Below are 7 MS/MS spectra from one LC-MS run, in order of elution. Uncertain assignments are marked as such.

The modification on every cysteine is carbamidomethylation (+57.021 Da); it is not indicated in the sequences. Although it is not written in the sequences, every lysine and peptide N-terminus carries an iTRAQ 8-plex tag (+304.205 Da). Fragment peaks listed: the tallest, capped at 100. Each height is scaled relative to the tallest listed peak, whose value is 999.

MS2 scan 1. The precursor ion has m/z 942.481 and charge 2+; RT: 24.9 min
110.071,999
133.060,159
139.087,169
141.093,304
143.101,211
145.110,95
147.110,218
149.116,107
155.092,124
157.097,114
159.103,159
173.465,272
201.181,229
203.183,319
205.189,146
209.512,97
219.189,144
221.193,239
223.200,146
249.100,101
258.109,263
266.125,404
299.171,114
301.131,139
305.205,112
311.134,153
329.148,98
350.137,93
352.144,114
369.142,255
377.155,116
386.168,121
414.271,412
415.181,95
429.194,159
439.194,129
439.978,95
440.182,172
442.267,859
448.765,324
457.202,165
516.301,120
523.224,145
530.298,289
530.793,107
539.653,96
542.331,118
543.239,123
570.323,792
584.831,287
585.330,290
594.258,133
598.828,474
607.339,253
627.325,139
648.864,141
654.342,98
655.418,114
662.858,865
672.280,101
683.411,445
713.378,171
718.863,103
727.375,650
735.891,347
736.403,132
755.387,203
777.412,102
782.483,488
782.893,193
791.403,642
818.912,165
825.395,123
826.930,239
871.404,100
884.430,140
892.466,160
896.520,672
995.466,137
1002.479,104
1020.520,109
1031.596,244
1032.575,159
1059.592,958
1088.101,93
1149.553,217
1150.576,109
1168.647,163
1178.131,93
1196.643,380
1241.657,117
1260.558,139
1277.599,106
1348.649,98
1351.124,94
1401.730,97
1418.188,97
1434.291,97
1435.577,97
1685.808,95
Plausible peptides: {"HQLVNYHQEQAVN": "high, 99%"}
Mods: only the fixed ones
Share of listed intensity explained: 54%
Backbone bonds with an ion: 12 of 12
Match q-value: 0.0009
Cleavage: one end was not made by the enzyme
Assignments: immonium H (110.071), y(1)+ (133.060), internal-QE (258.109), internal-HQ (266.125), internal-QAV (299.171), internal-YH (301.131), internal-QEQ (386.168), a(1)+ (414.271), b(1)+ (442.267), internal-QEQA (457.202), internal-HQEQ (523.224), b(6)++ (530.298), a(2)+ (542.331), y(5)-NH3+ (543.239), b(2)+ (570.323), b(7)++ (598.828), b(8)-NH3++ (654.342), a(3)+ (655.418), b(8)++ (662.858), b(3)+ (683.411), b(9)-NH3++ (718.863), b(9)++ (727.375), b(4)+ (782.483), b(10)-NH3++ (782.893), b(10)++ (791.403), y(7)+ (825.395), b(11)++ (826.930), b(5)+ (896.520), a(6)+ (1031.596), b(6)+ (1059.592), a(7)+ (1168.647), b(7)+ (1196.643)

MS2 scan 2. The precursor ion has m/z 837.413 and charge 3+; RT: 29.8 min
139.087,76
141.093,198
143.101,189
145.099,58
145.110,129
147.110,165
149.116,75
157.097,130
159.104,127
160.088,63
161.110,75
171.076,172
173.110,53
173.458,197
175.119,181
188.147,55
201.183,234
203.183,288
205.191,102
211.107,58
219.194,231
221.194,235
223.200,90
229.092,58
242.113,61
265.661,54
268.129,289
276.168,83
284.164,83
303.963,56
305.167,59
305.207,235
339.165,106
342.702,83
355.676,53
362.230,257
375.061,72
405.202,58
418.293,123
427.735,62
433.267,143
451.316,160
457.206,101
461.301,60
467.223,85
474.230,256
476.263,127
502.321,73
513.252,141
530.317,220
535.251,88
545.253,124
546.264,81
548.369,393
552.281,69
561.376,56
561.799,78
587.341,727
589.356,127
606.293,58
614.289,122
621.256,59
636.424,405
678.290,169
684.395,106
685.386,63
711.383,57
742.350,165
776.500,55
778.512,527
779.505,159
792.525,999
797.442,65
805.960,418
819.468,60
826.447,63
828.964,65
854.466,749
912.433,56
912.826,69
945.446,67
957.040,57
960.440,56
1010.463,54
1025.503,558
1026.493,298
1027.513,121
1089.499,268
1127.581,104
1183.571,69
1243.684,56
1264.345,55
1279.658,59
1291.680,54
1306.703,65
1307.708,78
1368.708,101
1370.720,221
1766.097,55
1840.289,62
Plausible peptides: {"GPAGPP(ox)GPP(ox)GAAGTP(ox)GLQGM(ox)P(ox)GER": "medium, 75%", "other": "very low, 25%"}
Assignments: y(1)+ (175.119), internal-P(ox)GA (242.113), internal-GPP(ox) (268.129), internal-AGPP(ox) (339.165), b(1)+ (362.230), y(4)-NH3+ (457.206), internal-PP(ox)GAAG (467.223), y(4)+ (474.230), a(3)+ (502.321), y(10)-CH4SO++ (513.252), b(3)+ (530.317), internal-PP(ox)GPP(ox)G (535.251), y(10)++ (545.253), b(4)+ (587.341), y(6)-CH4SO+ (614.289), y(5)+ (621.256), y(6)+ (678.290), b(5)+ (684.395), y(7)-CH4SO+ (742.350), b(6)+ (797.442), b(7)+ (854.466), y(10)-CH4SO+ (1025.503), y(10)+ (1089.499), y(12)-CH4SO+ (1183.571)

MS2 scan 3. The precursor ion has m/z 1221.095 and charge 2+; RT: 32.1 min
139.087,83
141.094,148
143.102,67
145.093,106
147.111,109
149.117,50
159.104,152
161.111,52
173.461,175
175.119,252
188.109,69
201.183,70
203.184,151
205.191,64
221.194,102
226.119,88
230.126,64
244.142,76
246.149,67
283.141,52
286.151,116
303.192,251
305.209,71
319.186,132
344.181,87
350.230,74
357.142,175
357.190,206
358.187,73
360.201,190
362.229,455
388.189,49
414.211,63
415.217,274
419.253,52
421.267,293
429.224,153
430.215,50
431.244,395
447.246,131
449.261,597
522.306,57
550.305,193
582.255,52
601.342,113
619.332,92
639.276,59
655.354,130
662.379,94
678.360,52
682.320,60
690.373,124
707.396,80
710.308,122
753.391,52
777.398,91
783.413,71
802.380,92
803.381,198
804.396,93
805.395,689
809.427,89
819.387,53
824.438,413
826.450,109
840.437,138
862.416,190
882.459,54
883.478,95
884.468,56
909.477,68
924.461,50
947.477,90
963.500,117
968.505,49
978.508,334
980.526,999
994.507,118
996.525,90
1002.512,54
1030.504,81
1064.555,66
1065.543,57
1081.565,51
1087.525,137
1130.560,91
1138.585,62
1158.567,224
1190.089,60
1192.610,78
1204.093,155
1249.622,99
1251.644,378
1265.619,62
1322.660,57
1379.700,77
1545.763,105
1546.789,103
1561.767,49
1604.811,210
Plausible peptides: unknown

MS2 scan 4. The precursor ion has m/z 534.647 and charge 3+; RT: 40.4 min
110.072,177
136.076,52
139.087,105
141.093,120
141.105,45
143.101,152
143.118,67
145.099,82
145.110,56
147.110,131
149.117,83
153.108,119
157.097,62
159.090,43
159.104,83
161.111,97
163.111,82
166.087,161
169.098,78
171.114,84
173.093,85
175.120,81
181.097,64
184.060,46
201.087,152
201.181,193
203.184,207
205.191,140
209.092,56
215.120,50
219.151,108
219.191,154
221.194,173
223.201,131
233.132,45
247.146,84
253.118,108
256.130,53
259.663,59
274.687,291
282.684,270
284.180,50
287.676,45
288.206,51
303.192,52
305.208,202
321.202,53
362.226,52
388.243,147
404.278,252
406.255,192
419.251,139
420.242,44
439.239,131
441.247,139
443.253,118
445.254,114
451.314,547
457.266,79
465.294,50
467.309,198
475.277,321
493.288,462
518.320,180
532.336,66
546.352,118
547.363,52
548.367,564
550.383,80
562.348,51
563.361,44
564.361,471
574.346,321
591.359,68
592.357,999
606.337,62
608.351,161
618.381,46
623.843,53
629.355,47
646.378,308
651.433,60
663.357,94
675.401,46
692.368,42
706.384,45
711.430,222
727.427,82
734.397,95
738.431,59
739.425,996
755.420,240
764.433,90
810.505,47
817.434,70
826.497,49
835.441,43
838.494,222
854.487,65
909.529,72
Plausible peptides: {"TSVFVAEP(ox)K": "medium, 75%", "other": "very low, 25%"}
Assignments: y(2)++ (282.684), cleaved tag (305.208), b(1)+ (406.255), y(1)+ (451.314), a(2)+ (465.294), b(2)-H2O+ (475.277), b(2)+ (493.288), y(2)-H2O+ (546.352), y(2)+ (564.361), b(3)-H2O+ (574.346), b(3)+ (592.357), a(4)+ (711.430), b(4)+ (739.425), y(4)+ (764.433), b(5)+ (838.494), b(6)+ (909.529)

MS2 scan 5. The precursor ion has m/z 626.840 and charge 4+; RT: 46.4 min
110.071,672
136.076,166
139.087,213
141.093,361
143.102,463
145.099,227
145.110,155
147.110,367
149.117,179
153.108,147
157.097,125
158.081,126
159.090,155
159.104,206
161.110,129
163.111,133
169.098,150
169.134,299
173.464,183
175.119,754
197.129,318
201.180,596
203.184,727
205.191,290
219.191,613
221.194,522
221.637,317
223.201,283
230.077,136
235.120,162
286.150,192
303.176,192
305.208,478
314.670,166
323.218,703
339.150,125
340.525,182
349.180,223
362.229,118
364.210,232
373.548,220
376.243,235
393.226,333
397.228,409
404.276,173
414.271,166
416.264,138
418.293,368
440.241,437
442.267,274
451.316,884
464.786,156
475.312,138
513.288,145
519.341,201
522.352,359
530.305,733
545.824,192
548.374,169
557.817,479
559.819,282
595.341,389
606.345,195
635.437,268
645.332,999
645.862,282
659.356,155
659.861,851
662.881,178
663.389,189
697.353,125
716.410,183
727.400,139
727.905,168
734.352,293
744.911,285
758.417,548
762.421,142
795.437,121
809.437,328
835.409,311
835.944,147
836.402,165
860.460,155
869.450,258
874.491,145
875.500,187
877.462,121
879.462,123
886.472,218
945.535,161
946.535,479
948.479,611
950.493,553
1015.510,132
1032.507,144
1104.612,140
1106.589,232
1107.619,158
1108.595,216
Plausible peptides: {"HADSVAELGEKIDNLQR at M+1": "fairly high, 90%"}
Mods: only the fixed ones
Share of listed intensity explained: 20%
Backbone bonds with an ion: 8 of 16
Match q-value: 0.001
Assignments: immonium H (110.071), y(1)+ (175.119), b(1)++ (221.637), y(2)-NH3+ (286.150), y(2)+ (303.176), b(3)++ (314.670), b(4)-H2O++ (349.180), a(1)+ (414.271), y(3)+ (416.264), b(1)+ (442.267), y(4)-NH3+ (513.288), y(4)+ (530.305), y(5)+ (645.332), b(4)-H2O+ (697.353), y(6)+ (758.417)

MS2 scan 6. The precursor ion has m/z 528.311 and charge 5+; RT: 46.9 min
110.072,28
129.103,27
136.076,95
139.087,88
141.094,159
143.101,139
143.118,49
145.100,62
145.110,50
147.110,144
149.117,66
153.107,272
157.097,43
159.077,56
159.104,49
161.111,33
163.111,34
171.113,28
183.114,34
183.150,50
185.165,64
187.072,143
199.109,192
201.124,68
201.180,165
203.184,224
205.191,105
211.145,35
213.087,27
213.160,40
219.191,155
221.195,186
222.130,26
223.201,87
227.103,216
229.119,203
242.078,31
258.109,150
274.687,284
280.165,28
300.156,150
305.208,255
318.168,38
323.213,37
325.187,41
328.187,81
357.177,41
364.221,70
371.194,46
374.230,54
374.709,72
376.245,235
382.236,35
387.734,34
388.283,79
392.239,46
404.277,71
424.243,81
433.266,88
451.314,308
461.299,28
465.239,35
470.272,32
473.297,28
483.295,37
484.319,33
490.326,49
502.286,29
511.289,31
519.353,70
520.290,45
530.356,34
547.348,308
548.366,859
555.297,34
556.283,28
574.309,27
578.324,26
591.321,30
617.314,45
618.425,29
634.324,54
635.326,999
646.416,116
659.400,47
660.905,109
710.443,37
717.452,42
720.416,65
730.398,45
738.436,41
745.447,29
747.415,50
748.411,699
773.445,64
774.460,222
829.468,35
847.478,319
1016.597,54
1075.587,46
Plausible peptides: {"AGSDLVLDAAVGGKPEPK at M+1": "high, 99%"}
Mods: only the fixed ones
Share of listed intensity explained: 60%
Backbone bonds with an ion: 11 of 17
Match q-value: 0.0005
Assignments: internal-VG-CO (129.103), internal-AV-CO (143.118), internal-VG (157.097), internal-DA-CO (159.077), internal-AV (171.113), internal-LV-CO (185.165), internal-DA (187.072), internal-LV (213.160), internal-PE (227.103), internal-DL (229.119), internal-DAA (258.109), y(2)++ (274.687), cleaved tag (305.208), internal-DLV (328.187), internal-DAAV (357.177), b(1)+ (376.245), y(4)++ (387.734), b(2)+ (433.266), y(1)+ (451.314), internal-GK (490.326), b(3)-H2O+ (502.286), y(2)-H2O+ (530.356), internal-GGK (547.348), y(2)+ (548.366), b(4)-H2O+ (617.314), b(4)+ (635.326), internal-VGGK (646.416), y(3)-H2O+ (659.400), y(7)++ (660.905), y(8)++ (710.443), a(5)+ (720.416), b(5)-H2O+ (730.398), b(5)+ (748.411), y(4)+ (774.460), b(6)-H2O+ (829.468), b(6)+ (847.478), b(8)+ (1075.587)

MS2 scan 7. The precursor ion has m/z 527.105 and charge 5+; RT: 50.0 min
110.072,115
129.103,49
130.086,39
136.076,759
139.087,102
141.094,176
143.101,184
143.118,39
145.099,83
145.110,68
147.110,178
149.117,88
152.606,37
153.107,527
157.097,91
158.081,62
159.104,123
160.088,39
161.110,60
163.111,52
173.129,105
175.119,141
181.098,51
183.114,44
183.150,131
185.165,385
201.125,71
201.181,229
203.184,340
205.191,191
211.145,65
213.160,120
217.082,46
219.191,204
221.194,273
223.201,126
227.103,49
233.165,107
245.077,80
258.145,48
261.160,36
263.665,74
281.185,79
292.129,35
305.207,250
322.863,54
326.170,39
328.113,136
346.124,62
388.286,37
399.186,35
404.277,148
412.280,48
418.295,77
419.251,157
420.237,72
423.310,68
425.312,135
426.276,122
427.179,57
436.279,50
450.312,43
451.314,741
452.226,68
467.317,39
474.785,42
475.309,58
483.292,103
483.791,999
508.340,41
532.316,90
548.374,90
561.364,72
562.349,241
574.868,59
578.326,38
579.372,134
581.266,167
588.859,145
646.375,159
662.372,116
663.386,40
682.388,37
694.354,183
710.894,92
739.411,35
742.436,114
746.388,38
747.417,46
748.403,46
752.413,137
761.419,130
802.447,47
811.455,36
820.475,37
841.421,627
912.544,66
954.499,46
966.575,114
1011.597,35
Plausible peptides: {"NKDPLN(deam)ETVVGLYQK": "high, 98%"}
Mods: deamidation on N6
Share of listed intensity explained: 39%
Backbone bonds with an ion: 13 of 14
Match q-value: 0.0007
Assignments: immonium Y (136.076), cleaved tag (305.207), internal-DPL (326.170), internal-N(deam)ET-H2O (328.113), internal-N(deam)ET (346.124), b(1)+ (419.251), b(2)++ (426.276), y(1)+ (451.314), b(3)-H2O++ (474.785), b(3)++ (483.791), b(4)++ (532.316), y(2)-H2O+ (561.364), y(2)-NH3+ (562.349), y(2)+ (579.372), b(5)++ (588.859), b(6)++ (646.375), y(9)-NH3++ (662.372), b(7)++ (710.894), y(3)+ (742.436), b(8)-H2O++ (752.413), b(8)++ (761.419), b(9)-NH3++ (802.447), y(5)+ (912.544), b(3)+ (966.575), y(6)+ (1011.597)

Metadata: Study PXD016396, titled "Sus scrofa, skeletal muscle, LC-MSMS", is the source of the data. Sample organism: Sus scrofa domesticus. Weaned piglets were fed a control diet (1.31% lysine), a lysine-deficient diet (0.83%), or a lysine-deficient diet followed by rescue with the control level, to test whether satellite cells and the mTORC1 pathway mediate lysine-driven muscle growth. Longissimus dorsi muscle from day 28 was analysed by 8-plex iTRAQ proteomics, with the three diet groups multiplexed in each run. Experimental condition: run type: fraction series; strain: Duroc x Landrace x Large White crossbred; material: longissimus dorsi skeletal muscle; multiplexed diets: control (1.31% lysine), lysine deficiency (0.83% lysine), lysine rescue, pooled reference; fraction: 12. The digestion used trypsin. Run on Orbitrap Fusion, fragmented with HCD.